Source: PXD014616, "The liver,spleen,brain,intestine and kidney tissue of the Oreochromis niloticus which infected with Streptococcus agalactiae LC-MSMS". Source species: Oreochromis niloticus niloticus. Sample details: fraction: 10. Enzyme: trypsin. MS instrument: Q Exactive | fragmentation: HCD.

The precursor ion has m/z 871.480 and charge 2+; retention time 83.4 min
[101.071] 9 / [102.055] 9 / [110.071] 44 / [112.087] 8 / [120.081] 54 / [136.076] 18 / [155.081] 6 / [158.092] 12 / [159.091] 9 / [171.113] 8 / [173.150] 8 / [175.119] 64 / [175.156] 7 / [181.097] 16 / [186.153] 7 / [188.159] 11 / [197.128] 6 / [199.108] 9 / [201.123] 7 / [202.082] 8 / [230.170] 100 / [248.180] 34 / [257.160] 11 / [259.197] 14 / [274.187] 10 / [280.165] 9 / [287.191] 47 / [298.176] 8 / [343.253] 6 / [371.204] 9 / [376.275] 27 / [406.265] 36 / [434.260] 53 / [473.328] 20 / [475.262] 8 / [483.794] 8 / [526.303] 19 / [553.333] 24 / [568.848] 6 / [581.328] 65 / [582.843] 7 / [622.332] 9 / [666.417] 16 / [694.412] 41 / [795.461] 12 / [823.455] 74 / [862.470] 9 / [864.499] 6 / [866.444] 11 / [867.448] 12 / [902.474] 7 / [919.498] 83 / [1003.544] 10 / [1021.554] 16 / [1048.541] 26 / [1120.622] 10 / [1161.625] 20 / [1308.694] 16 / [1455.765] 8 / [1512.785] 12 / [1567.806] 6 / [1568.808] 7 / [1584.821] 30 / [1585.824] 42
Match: [+229.1629]-GFFIEPTVFSNVR - 99%
Theoretical neutral mass: 1740.9402 Da
Share of listed intensity explained: 71%
Cleavages seen: 10 of 12
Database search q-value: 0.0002
Order taken from the database: P6-T7, S10-N11
Identified fragments:
imm. E	102.06
imm. R-NH3	112.09
imm. F	120.08
y1-NH3	158.09
int. PT-CO	171.11
y1	175.12
int. PT-H2O	181.10
int. PT	199.11
int. TV	201.12
int. SN	202.08
whole tag	230.17
y2-NH3	257.16
a1	259.20
y2	274.19
int. PTV-H2O	280.17
b1	287.19
int. PTV	298.18
y3-NH3	371.20
a2	406.27
b2	434.26
y4	475.26
a3	553.33
b3	581.33
y5	622.33
a4	666.42
b4	694.41
a5	795.46
b5	823.46
precursor-H2O^2	862.47
y8-NH3	902.47
y8	919.50
b7-H2O	1003.54
b7	1021.55
y9	1048.54
b8	1120.62
y10	1161.63
y11	1308.69
y12	1455.77